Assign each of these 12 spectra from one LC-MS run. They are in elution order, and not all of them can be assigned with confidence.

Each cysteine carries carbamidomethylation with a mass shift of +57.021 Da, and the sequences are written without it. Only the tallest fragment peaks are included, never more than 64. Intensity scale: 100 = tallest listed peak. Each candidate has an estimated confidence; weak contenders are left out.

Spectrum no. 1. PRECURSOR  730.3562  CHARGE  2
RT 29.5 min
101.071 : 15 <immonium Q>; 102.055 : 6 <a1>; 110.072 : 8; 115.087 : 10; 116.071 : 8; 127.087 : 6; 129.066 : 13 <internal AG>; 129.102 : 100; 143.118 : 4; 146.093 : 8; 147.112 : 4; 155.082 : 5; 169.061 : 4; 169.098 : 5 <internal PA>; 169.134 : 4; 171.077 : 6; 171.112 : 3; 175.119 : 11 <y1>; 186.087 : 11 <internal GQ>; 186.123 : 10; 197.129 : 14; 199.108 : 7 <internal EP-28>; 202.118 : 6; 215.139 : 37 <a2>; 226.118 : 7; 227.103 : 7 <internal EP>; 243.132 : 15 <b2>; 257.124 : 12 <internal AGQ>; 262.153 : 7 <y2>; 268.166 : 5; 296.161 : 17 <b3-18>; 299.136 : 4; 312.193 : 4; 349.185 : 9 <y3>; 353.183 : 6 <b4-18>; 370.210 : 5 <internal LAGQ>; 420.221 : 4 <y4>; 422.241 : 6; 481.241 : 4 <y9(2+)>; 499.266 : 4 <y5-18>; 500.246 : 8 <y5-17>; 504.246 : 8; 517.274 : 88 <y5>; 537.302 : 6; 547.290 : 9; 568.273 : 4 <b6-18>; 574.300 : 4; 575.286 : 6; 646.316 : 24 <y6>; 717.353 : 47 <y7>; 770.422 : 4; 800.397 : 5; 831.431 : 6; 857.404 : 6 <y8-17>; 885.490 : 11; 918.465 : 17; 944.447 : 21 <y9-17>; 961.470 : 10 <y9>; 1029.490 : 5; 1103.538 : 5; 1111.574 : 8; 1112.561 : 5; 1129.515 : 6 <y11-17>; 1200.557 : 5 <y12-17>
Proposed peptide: ELAGQSR(cit)AEPASSR [0.80]; else ELAGQ(deam)SRAEPASSR [0.10]

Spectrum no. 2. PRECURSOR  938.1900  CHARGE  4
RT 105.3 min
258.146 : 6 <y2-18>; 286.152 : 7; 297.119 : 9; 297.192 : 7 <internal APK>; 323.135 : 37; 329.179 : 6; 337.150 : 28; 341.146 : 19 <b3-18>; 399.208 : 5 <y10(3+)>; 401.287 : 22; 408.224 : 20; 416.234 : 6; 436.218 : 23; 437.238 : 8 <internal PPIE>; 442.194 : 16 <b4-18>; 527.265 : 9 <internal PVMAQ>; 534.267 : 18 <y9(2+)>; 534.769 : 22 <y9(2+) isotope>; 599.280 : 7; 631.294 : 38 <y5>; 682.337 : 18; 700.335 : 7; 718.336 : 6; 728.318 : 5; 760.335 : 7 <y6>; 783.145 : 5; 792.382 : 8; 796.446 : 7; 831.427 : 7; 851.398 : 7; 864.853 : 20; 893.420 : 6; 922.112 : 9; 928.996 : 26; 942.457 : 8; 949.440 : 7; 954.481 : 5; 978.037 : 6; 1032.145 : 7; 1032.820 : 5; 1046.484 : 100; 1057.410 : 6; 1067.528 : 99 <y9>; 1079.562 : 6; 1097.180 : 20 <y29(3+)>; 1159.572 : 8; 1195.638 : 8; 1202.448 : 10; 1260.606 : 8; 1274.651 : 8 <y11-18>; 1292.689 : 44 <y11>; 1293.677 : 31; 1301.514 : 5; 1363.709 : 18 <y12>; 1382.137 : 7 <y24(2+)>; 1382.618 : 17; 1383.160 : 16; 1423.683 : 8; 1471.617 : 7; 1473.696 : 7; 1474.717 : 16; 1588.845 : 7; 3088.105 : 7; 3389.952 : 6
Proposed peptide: ETQTPVMAQPKEDEEEDDDVVAPKPPIEPEEEK as its M+1 isotope [0.90]
Modified residues: none
Share of listed intensity explained: 37%
Bonds covered: 8 of 32

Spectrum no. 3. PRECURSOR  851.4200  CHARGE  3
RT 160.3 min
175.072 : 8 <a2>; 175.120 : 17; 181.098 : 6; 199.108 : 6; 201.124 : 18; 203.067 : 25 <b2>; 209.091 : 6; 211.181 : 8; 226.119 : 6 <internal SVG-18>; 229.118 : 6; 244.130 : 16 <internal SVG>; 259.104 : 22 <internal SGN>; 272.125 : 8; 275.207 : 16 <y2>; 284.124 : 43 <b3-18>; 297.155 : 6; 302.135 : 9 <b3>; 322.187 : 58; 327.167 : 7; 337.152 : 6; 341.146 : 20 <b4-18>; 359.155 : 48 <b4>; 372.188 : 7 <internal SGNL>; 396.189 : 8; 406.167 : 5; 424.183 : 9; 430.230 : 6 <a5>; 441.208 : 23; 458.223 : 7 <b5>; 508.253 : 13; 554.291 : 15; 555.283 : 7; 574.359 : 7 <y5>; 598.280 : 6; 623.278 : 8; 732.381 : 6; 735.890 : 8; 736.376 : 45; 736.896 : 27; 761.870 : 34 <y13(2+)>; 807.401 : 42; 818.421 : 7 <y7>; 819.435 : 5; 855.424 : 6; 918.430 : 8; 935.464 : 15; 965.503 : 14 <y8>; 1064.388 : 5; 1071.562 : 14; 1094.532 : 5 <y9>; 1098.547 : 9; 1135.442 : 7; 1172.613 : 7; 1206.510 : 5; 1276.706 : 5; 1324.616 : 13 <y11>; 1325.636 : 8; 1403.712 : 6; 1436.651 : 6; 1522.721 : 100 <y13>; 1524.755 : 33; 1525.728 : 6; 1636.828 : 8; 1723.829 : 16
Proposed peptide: DSVGVSGNLSLPTTEEFEDDAIKK as its M+1 isotope [0.85]
Modified residues: none
Share of listed intensity explained: 43%
Bonds covered: 11 of 23

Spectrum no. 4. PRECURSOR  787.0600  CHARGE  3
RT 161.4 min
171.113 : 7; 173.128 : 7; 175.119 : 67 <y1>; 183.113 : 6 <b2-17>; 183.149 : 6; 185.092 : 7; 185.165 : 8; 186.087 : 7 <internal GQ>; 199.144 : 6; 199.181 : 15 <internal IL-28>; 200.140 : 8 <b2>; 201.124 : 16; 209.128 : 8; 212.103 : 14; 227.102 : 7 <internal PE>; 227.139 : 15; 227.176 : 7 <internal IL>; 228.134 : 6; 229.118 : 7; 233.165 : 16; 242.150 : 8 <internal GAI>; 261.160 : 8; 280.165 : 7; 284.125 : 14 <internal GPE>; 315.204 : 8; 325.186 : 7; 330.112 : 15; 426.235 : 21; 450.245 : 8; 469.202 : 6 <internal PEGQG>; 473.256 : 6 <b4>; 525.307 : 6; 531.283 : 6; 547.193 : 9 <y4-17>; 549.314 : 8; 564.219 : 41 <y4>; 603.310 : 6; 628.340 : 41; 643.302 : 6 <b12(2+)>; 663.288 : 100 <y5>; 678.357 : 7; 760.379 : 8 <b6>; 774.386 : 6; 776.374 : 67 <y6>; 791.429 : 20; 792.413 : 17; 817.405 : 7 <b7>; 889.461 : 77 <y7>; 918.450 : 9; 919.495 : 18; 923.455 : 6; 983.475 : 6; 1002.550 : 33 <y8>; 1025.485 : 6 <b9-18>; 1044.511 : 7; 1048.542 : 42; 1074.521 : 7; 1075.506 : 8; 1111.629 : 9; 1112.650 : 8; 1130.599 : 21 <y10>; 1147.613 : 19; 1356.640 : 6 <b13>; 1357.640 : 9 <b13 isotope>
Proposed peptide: KASWTWGPEGQGAILLVNCDR as its M+1 isotope [0.90]
Modified residues: only the fixed ones
Share of listed intensity explained: 55%
Bonds covered: 12 of 20

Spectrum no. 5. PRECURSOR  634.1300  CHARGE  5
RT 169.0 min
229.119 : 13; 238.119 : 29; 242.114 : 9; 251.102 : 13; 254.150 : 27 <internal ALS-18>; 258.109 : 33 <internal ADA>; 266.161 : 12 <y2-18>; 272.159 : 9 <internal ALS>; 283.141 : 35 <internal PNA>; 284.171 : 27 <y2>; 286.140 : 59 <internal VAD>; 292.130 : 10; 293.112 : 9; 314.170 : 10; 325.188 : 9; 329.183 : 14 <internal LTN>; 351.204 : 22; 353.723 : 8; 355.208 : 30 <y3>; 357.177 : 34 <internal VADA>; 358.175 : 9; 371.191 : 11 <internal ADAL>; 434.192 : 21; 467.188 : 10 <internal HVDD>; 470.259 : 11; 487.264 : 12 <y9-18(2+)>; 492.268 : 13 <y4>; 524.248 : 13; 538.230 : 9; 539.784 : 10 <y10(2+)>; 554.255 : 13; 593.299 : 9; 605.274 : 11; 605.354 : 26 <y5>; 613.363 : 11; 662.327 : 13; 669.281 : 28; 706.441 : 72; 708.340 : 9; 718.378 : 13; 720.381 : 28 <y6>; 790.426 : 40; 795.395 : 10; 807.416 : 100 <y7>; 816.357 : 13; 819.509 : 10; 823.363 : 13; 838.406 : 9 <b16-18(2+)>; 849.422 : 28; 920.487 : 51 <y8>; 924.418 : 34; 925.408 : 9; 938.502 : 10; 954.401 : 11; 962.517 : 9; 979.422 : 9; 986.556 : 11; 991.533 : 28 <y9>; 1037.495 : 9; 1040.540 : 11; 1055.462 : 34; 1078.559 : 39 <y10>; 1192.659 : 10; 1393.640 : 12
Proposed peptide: (ac)-KVADALTNAVAHVDDMPNALSALSDLHAHK [0.90]
Modified residues: acetylation on the N-terminus
Share of listed intensity explained: 48%
Bonds covered: 9 of 29

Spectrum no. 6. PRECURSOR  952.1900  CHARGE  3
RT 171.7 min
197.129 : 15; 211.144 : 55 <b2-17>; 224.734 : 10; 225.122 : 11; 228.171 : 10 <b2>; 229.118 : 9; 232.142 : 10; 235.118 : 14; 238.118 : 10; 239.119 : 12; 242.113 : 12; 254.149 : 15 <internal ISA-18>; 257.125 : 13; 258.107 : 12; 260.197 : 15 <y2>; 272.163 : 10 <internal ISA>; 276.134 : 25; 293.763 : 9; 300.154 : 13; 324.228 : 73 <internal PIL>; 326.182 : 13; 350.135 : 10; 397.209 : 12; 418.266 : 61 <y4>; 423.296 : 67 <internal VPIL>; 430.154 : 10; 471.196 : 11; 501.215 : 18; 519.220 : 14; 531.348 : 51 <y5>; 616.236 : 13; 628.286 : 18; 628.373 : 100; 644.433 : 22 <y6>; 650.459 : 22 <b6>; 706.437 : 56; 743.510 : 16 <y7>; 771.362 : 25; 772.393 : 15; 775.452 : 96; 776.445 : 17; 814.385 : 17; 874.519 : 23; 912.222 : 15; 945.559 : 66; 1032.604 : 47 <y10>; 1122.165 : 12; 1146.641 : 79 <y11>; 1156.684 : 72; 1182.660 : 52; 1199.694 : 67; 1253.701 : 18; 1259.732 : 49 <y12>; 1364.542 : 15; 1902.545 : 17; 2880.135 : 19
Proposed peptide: KVPILVAQEGESSQQLNDSSVIISALK as its M+1 isotope [0.50]; else KVPILVAQ(deam)EGESSQQLNDSSVIISALK [0.15]; else KVPILVAQEGESSQ(deam)QLNDSSVIISALK [0.10]; else KVPILVAQEGESSQQ(deam)LNDSSVIISALK [0.10]

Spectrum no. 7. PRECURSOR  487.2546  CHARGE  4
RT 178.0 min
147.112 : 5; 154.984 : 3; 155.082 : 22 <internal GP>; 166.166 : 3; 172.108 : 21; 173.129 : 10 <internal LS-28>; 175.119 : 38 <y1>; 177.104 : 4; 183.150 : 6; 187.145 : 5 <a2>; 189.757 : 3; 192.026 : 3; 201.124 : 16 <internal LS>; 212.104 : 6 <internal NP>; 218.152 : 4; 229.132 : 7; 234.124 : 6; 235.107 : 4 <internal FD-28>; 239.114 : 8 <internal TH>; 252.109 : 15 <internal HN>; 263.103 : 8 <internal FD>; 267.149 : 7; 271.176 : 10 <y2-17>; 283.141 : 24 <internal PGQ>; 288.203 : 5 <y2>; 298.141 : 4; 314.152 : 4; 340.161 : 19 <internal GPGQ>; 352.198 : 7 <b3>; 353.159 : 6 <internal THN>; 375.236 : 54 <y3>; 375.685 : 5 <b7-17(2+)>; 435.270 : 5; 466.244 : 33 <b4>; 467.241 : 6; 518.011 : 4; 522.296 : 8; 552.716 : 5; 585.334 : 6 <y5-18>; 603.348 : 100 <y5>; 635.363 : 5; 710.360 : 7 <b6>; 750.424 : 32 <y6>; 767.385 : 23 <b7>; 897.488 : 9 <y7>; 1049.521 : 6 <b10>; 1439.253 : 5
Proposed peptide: ITHNPFGPGQFFDLSIR [0.99]
Modified residues: none
Share of listed intensity explained: 80%
Bonds covered: 10 of 16

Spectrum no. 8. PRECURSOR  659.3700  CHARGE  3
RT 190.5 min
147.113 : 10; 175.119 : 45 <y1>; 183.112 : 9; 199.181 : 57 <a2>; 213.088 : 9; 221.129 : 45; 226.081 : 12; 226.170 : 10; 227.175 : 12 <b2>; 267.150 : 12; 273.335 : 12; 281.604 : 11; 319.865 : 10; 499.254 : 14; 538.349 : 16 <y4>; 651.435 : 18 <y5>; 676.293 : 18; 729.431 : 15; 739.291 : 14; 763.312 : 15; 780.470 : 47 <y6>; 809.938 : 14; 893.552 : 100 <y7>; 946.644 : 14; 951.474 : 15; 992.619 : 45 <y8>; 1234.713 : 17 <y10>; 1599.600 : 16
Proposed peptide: LLQAGEENQVLELLIHR as its M+1 isotope [0.80]; else LLQ(deam)AGEENQVLELLIHR [0.05]

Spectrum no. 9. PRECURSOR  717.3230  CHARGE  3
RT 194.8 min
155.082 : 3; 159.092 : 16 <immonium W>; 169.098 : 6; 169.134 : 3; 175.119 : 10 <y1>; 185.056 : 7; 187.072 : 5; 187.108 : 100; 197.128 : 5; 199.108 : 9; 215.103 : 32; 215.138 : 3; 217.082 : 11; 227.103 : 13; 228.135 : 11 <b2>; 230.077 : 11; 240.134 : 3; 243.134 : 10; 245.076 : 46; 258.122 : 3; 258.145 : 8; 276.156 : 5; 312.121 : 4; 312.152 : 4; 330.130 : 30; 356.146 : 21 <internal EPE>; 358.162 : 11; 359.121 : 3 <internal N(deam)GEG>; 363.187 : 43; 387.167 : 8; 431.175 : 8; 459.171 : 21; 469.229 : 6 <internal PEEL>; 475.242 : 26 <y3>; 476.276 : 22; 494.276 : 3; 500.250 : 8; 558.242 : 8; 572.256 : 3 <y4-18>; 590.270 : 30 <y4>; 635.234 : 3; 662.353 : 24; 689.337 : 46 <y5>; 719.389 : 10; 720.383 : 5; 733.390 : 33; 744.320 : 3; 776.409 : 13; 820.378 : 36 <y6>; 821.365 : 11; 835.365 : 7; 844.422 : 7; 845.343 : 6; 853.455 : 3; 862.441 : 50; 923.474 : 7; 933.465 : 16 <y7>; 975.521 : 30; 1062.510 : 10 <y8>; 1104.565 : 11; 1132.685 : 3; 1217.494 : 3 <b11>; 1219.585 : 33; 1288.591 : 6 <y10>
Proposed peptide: LNFN(deam)GEGEPEELMVDNWR [0.98]
Modified residues: deamidation on N4
Share of listed intensity explained: 26%
Bonds covered: 9 of 17

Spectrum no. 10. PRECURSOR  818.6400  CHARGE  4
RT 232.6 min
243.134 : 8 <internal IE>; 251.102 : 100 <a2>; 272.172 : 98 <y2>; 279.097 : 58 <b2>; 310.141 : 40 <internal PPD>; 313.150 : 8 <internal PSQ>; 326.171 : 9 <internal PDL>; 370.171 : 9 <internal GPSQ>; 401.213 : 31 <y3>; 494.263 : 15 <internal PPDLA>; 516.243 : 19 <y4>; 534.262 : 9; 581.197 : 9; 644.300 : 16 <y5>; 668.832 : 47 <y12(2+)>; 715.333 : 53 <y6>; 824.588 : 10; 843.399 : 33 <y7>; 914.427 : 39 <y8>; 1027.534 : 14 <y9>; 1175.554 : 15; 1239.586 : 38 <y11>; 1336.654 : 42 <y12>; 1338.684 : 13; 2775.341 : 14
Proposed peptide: DYLGDFIEHYAQLGPSQPPDLAQAQDEPR as its M+1 isotope [0.85]
Modified residues: none
Share of listed intensity explained: 91%
Bonds covered: 11 of 28

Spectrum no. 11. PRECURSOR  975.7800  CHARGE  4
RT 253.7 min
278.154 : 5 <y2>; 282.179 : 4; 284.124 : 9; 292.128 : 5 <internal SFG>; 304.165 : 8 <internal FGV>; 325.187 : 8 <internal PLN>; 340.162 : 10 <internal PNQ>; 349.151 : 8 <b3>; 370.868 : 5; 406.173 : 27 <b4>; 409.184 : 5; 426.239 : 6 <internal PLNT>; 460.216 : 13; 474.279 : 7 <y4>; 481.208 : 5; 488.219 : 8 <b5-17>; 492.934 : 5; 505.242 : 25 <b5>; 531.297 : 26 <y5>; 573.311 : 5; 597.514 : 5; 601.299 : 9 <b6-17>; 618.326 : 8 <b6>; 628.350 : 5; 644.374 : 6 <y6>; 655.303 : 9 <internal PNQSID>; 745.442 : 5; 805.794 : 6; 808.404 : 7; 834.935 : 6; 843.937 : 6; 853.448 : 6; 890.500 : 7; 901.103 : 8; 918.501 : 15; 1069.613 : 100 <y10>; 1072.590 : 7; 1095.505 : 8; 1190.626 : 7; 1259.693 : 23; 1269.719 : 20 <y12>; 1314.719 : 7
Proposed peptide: NSFGVIPSTPLAIHTPLMPNQSIDVSLPLNTLGPVMK as its M+1 isotope [0.85]
Modified residues: none
Share of listed intensity explained: 62%
Bonds covered: 10 of 36

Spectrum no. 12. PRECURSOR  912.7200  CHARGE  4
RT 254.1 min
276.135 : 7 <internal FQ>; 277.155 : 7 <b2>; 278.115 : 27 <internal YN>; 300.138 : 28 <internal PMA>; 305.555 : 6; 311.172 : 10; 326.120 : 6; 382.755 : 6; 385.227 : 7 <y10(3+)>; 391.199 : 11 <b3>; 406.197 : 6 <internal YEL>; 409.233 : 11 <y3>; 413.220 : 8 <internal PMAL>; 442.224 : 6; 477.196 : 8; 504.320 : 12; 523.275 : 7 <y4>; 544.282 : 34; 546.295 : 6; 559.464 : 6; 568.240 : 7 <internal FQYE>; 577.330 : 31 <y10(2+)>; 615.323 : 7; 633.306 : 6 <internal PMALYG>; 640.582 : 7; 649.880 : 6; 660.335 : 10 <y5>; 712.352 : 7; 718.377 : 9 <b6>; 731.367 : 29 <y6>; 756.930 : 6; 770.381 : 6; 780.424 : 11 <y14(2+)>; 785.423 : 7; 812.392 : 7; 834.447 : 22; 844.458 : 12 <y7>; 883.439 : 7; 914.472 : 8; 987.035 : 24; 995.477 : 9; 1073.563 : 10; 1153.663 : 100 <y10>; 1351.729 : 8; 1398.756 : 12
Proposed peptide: LYNLDVFQYELYNPMALYGSVPVLLAHNPHR as its M+1 isotope [0.85]
Modified residues: none
Share of listed intensity explained: 57%
Bonds covered: 10 of 30

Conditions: Origin (species): Homo sapiens. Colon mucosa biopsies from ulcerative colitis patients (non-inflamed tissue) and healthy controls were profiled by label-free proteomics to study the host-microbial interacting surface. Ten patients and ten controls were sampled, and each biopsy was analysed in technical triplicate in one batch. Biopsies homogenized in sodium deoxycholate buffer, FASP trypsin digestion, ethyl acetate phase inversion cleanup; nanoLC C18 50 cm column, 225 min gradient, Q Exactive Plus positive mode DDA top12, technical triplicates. Sample conditions: material: colon mucosa biopsy (sigmoid); clinical group: ulcerative colitis (non-inflamed tissue); method: nanoLC C18, Q Exactive Plus, positive DDA, label-free. enzyme=trypsin. Fragmentation by HCD.